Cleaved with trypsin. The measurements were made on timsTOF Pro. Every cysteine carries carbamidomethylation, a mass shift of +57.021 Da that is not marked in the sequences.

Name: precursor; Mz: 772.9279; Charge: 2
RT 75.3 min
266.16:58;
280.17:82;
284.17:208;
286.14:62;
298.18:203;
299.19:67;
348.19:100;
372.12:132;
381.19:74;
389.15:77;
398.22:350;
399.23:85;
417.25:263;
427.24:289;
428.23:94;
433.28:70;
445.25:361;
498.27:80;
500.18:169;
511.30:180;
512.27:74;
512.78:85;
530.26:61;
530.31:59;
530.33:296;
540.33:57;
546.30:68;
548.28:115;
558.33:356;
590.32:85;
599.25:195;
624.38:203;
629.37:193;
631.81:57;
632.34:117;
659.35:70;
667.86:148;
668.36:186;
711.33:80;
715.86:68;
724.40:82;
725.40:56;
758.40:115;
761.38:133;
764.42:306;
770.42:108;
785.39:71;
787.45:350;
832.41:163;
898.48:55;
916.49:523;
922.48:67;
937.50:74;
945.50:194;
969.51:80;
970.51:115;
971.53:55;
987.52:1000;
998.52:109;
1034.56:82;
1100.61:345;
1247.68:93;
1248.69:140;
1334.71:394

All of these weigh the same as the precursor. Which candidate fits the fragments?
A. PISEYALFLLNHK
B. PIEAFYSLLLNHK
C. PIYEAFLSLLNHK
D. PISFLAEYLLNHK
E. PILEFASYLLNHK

Answer: D

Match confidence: 0.99
Marked peaks: 284.17: y2 | 398.22: y3 | 511.30: y4 | 624.38: y5 | 787.45: y6 | 916.49: y7 | 987.52: y8 | 1100.61: y9 | 1247.68: y10 | 1334.71: y11 | 667.86: y11 2+ | 724.40: y12 2+ | 298.18: b3 | 445.25: b4 | 558.33: b5 | 629.37: b6 | 758.40: b7 | 1034.56: b9 | 381.19: y3-NH3 | 770.42: y6-NH3 | 898.48: y7-H2O | 969.51: y8-H2O | 970.51: y8-NH3 | 659.35: y11-NH3 2+ | 280.17: b3-H2O | 427.24: b4-H2O | 417.25: a4 | 530.33: a5 | 764.42: p-NH3 2+ | 348.19: int. ISF | 668.36: y11 2+ isotope | 1248.69: y10 isotope